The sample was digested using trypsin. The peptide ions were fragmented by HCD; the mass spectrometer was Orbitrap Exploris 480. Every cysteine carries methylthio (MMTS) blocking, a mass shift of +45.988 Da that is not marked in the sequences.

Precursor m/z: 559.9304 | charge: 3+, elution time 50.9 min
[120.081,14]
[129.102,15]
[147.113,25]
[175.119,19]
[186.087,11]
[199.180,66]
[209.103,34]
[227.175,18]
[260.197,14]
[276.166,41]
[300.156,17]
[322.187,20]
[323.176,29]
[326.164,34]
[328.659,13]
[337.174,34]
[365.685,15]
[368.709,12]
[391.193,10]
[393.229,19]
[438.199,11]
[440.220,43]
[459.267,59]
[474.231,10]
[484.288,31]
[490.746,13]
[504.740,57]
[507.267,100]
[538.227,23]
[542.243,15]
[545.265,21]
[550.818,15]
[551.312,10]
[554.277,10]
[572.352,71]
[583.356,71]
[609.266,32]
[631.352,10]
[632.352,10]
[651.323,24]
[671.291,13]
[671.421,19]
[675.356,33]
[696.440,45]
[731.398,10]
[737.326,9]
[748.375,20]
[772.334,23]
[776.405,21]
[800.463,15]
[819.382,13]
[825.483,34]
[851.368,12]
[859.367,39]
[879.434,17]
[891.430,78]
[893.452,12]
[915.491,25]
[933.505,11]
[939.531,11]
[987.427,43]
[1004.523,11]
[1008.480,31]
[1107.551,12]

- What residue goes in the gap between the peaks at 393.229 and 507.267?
  It works out to 114.038, which fits asparagine (N) (residue mass 114.043).

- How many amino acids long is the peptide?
  Its length is 16 residues.

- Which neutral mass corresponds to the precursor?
  1676.769 Da, which is the difference m/z − 1.00728 multiplied by 3.

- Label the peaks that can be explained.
  y1: 147.113
y4: 542.243
y5: 671.291
y6: 772.334
y7: 859.367
y9: 987.427
b2: 209.103
b3: 322.187
b4: 393.229
b5: 507.267
b8: 748.375
y1-H2O: 129.102
b7-H2O 2+: 337.174
b8-H2O 2+: 365.685
imm(F): 120.081

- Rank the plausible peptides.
  AHIANPSGASTECFVK
Estimated confidence: confident, 99%

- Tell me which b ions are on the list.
  b2, b3, b4, b5 and b8.

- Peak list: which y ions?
  y1, y4, y5, y6, y7 and y9.

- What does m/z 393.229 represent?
  At m/z 393.229: b4, corresponding to the first 4 residues (AHIA), charge 1+.